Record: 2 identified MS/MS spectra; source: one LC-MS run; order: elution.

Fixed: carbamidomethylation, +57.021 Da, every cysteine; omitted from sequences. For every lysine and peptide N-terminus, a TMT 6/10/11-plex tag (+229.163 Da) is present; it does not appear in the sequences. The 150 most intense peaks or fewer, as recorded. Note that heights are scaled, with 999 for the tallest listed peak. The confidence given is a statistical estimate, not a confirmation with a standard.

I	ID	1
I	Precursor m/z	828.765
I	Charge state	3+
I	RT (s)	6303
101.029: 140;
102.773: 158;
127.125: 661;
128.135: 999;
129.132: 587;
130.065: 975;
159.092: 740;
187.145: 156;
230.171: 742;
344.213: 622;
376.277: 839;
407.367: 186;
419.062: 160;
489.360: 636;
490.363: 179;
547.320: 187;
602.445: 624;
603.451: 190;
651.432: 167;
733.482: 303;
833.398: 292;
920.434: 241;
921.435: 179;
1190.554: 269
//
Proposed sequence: NPNYDSWTIDSDIMLIK at M+1 (confidence 90%)
Theoretical neutral mass: 2482.2820 Da
Cleavages seen: 7 of 16
Organism: Danio rerio
Peak assignments:
376.28: y1
489.36: y2
602.45: y3
733.48: y4
344.21: b1
833.40: b5
920.43: b6
159.09: Imm-W
230.17: tag ion
127.13: reporter ion
128.14: reporter ion
129.13: reporter ion
490.36: y2 isotope
603.45: y3 isotope
921.44: b6 isotope

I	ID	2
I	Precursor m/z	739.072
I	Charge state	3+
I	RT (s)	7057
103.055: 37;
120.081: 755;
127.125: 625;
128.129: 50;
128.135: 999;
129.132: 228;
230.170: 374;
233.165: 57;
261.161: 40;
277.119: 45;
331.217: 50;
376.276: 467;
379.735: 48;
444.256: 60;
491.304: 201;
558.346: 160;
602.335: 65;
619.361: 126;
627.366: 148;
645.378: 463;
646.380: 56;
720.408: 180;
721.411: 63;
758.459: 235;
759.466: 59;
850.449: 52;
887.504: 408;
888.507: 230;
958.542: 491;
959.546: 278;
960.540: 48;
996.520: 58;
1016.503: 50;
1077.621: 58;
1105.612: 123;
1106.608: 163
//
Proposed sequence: TLNSLEAFIFETQDK at M+1 (confidence 99%)
Theoretical neutral mass: 2213.1985 Da
Cleavages seen: 12 of 14
Organism: Danio rerio
Peak assignments:
376.28: y1
491.30: y2
619.36: y3
720.41: y4
996.52: y6
331.22: b1
558.35: b3
645.38: b4
758.46: b5
887.50: b6
958.54: b7
1105.61: b8
602.34: y3-17
627.37: b4-18
1077.62: a8
233.17: int FI-28
261.16: int FI
277.12: int FE
120.08: Imm-F
230.17: tag ion
127.13: reporter ion
128.13: reporter ion
128.14: reporter ion
129.13: reporter ion
646.38: b4 isotope
721.41: y4 isotope
759.47: b5 isotope
888.51: b6 isotope
959.55: b7 isotope
1106.61: b8 isotope

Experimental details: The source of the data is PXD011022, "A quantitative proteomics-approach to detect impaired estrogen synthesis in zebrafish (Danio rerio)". The material is from Danio rerio. Conditions of this sample: material: liver; time: 21 days exposure. Proteins were cut into peptides with trypsin. Recorded on Q Exactive.